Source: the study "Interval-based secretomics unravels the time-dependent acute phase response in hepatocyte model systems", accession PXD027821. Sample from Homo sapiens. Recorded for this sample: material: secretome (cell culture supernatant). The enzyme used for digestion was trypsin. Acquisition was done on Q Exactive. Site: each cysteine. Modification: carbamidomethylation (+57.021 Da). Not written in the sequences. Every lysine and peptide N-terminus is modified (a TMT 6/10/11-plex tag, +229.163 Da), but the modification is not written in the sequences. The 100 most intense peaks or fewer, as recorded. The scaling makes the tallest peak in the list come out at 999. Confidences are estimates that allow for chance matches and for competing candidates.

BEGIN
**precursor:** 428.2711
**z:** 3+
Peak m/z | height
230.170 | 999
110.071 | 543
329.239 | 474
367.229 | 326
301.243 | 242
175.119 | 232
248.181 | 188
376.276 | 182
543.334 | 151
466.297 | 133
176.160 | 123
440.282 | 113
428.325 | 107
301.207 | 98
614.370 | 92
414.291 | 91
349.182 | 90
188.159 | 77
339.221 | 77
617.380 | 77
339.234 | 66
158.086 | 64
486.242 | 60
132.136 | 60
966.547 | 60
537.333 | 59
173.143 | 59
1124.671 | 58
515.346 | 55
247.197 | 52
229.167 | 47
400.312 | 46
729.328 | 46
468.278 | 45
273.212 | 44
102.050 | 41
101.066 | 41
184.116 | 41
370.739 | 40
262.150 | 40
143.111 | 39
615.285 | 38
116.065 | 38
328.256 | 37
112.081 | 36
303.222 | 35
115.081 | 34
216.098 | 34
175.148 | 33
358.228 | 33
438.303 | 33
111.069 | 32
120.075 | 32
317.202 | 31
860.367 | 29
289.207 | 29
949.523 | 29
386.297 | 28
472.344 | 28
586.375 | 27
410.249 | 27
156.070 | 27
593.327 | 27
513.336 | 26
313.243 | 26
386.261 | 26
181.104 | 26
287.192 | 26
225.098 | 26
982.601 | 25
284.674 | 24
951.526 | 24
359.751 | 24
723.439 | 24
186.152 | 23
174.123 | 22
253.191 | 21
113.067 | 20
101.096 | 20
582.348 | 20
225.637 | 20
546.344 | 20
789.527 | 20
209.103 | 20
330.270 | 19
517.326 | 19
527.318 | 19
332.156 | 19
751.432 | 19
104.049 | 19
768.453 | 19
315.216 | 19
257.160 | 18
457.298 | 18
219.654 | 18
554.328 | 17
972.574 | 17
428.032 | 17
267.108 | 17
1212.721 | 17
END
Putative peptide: ALEAHKR
Conf.: 95%
Error: -0.6 ppm
Matched intensity: 35%
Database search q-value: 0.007
Species: Homo sapiens
Observed mass: 1281.791 Da
Ion assignments: 175.119 [y1+], 370.739 [y4++], 982.601 [y6+], 301.207 [b1+], 414.291 [b2+], 543.334 [b3+], 614.370 [b4+], 751.432 [b5+], 723.439 [y4-NH3+], 273.212 [a1+], 386.297 [a2+], 586.375 [a4+], 110.071 [imm. H], 230.170 [tag ion]